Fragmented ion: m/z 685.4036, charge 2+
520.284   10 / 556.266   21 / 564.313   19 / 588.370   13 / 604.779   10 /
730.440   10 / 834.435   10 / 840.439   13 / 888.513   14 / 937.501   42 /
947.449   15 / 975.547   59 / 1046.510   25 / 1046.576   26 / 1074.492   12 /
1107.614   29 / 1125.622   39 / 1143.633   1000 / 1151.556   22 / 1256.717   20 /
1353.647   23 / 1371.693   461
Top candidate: IIPASTGAAK[+86.0368]AVGK
Assignment confidence: favoured
Other contenders: IIPASTGAAKAVGK[+86.0368] [outside chance]
These differ only in where the modification sits.
Measured neutral mass: 1368.793 Da
Ion assignments under the best match: 588.370 y5; 730.440 y7; 888.513 y9; 975.547 y10; 1046.576 y11; 1143.633 y12; 1256.717 y13; 1125.622 y12-H2O

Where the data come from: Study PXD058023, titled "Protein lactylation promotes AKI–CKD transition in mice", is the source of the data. The sample was taken from Mus musculus. Conditions of this sample: material: kidney. The digesting enzyme was trypsin. MS instrument: timsTOF Pro. Where isotope peaks gave a fragment's charge, it was converted to its singly charged m/z.